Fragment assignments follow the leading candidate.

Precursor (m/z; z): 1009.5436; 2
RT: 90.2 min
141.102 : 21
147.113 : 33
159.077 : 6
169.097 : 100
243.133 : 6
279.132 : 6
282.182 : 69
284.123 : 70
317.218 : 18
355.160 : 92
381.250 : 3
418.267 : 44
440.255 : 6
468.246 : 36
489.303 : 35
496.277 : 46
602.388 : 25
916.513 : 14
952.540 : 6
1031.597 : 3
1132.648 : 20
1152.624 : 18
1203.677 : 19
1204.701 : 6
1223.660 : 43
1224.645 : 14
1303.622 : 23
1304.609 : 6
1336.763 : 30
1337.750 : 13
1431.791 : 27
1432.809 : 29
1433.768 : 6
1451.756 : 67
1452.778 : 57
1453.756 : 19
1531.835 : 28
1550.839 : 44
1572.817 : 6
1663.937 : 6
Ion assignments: y1 +K (147.113); y3 +GI (317.218); y4 +T (418.267); y5 +A (489.303); y6 +L (602.388); y11 (1152.624); y12 +A (1223.660); y14 +DL (1451.756); y15 +V (1550.839); y16 +L (1663.937); y18++ +PA (916.513); b3 +DAP (284.123); b4 +A (355.160); b5 +L (468.246); b13 (1303.622); y14-H2O (1433.768); a2 (159.077); AP-CO internal (141.102); AP internal (169.097); PAL internal (282.182); PALV internal (381.250); PALVD internal (496.277)
Possible identities:
  DAPALVDLATGQEILATGIK with a sodium ion in place of a proton (+21.982 Da); the site is not settled, 90%
Observed mass: 2017.073 Da

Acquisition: The sample under study is from Arabidopsis thaliana. Conditions of this sample: strain: Col-0; material: roots; treatment: naphthyl acetic acid; dose: 5 µM; time: 3 days after treatment (17 days growth); medium: 0.3x Murashige and Skoog, 1% sucrose, liquid; extract: anti-GFP co-immunoprecipitation of crosslinked microsomes. The digest was prepared with trypsin. Measurements were performed with Q Exactive as the instrument.